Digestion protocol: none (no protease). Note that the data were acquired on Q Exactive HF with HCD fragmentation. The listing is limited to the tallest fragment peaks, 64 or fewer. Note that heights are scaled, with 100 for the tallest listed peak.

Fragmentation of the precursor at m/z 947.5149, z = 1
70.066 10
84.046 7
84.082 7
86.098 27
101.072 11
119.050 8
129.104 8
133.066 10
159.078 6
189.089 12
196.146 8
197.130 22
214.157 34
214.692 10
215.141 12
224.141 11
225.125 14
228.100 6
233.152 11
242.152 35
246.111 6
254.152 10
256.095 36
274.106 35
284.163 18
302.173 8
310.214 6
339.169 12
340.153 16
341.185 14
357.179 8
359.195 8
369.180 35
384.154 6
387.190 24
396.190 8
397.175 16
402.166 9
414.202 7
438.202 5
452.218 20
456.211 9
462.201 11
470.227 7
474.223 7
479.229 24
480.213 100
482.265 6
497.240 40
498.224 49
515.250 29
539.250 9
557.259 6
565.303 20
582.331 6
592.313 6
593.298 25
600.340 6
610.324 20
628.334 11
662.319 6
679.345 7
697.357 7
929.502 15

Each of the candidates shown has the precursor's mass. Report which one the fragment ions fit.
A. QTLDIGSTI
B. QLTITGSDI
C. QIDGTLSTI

Candidate C: QIDGTLSTI.

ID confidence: firm, 99%
Fragment ions:
84.05 → Imm-Q-NH3
86.10 → Imm-L/I
101.07 → a(1)
214.16 → a(2)
215.14 → y(2)-H2O
233.15 → y(2)
242.15 → b(2)
256.10 → DGT-H2O internal
274.11 → DGT internal
302.17 → y(3)-H2O
357.18 → b(3)
359.20 → GTLS internal
387.19 → IDGT internal
396.19 → b(4)-H2O
397.18 → b(4)-NH3
414.20 → b(4)
497.24 → b(5)-H2O
498.22 → b(5)-NH3
515.25 → b(5)
600.34 → a(6)
610.32 → b(6)-H2O
628.33 → b(6)
697.36 → b(7)-H2O
929.50 → p-H2O